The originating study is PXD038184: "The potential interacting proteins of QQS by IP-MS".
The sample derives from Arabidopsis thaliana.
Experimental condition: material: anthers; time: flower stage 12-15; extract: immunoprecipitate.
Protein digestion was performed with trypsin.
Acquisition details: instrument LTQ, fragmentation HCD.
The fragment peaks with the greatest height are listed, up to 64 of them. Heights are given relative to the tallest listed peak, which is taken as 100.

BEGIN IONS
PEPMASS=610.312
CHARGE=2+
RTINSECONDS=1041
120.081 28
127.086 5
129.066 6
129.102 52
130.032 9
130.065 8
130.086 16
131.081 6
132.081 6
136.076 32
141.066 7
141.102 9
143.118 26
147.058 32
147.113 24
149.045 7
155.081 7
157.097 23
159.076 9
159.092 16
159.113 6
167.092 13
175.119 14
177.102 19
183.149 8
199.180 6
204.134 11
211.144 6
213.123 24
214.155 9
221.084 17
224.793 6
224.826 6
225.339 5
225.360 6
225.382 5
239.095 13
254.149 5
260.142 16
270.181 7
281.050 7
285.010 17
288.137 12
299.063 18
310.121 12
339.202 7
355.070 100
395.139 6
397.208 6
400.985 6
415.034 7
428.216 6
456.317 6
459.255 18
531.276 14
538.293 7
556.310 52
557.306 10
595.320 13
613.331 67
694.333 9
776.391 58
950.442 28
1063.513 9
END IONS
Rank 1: GVLC[Propionamide]YGPPGTGK (prob. 90%)
Mods: propionamide on C4
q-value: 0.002
Species: Arabidopsis thaliana
Observed mass: 1218.609 Da
Order not shown by the fragments: G1-V2, P8-T10
Fragment assignments: 127.09 = int GP-CO; 129.10 = a_2; 130.09 = y_1-NH3; 131.08 = int GT-CO; 136.08 = Y immonium; 141.07 = int GT-H2O; 147.11 = y_1; 155.08 = int GP; 157.10 = b_2; 159.08 = int GT; 204.13 = y_2; 260.14 = int LC[Propionamide]-CO; 270.18 = b_3; 288.14 = int LC[Propionamide]; 395.14 = int C[Propionamide]YG; 459.26 = y_5; 538.29 = y_6-H2O; 556.31 = y_6; 595.32 = y_7-H2O; 613.33 = y_7; 776.39 = y_8; 950.44 = y_9; 1063.51 = y_10